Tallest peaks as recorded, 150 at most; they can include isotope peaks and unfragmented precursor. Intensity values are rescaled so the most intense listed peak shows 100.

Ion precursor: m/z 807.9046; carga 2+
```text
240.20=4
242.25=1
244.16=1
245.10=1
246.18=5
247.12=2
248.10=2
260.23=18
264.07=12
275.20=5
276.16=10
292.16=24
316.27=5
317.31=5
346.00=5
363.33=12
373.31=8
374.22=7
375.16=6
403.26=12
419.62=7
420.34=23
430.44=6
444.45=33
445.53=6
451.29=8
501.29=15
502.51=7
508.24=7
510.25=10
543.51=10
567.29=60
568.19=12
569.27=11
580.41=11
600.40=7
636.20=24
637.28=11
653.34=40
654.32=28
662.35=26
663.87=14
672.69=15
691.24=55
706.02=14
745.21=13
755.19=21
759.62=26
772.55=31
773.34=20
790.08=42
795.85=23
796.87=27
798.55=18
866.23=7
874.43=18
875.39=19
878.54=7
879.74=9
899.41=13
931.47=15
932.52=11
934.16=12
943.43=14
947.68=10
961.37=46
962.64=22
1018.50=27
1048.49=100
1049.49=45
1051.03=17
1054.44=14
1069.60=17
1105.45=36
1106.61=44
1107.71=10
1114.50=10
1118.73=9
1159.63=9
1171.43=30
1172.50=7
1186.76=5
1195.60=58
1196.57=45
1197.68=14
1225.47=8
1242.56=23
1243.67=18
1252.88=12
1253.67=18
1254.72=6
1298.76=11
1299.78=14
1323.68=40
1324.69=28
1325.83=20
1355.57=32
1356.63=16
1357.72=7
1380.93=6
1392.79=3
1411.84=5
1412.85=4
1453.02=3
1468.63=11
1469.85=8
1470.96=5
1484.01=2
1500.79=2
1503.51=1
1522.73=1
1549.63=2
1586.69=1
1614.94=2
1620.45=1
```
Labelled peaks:
260.23 → y2
373.31 → y3
444.45 → y4
543.51 → y5
874.43 → y8
961.37 → y9
1048.49 → y10
1195.60 → y11
1323.68 → y12
662.35 → y12²⁺
292.16 → b2
420.34 → b3
567.29 → b4
654.32 → b5
943.43 → b8
1171.43 → b10
1242.56 → b11
1355.57 → b12
1468.63 → b13
242.25 → y2-H2O
653.34 → y12-H2O²⁺
403.26 → b3-NH3
636.20 → b5-H2O
1054.44 → b9-H2O
1225.47 → b11-NH3
264.07 → a2
445.53 → y4+i
568.19 → b4+i
1049.49 → y10+i
1172.50 → b10+i
1196.57 → y11+i
1243.67 → b11+i
1324.69 → y12+i
1356.63 → b12+i
Leading candidate: [Carbamidomethyl]-SFQFSSDSEVAILK
Confidence: moderate

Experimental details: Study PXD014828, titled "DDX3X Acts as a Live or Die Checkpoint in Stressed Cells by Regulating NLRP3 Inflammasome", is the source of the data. organism=Mus musculus. Recorded for this sample: material: bone marrow-derived macrophages; extract: antibody immunoprecipitate, in-gel trypsin/LysC digest. For digestion, trypsin was used. What were the spectra measured on? Q Exactive. Expect fragment mass errors of up to 0.5 m/z.